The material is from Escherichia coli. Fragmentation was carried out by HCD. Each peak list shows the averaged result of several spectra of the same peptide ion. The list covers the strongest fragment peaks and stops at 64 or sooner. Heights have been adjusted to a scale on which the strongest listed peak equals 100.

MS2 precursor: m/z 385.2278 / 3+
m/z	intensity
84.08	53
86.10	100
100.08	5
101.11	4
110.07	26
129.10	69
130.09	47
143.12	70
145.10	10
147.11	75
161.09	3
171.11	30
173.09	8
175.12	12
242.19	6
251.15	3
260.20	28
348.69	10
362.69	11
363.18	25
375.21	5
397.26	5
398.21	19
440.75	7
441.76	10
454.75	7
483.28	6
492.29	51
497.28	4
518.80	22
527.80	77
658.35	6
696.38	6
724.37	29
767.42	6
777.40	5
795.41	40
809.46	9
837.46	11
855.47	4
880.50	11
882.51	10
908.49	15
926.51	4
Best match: VATSLREHIK
ID confidence: secure, 99%
Modified residues: none
Protein: Transcription termination/antitermination protein NusG (nusG, P0AFG0)
Location: 22-31
Protein's organism: Escherichia coli
Stretches of unproven order: S4-E7
Ion assignments:
immonium K-NH3: 84.08
immonium L/I: 86.10
immonium K: 101.11
immonium H: 110.07
y1-H2O: 129.10
y1-NH3: 130.09
a2: 143.12
int AT-CO: 145.10
y1: 147.11
b2: 171.11
int AT: 173.09
y2-H2O: 242.19
int HI: 251.15
y2: 260.20
y3: 397.26
y7++: 441.76
y8-H2O++: 483.28
y8++: 492.29
y9-H2O++: 518.80
y9++: 527.80
y7: 882.51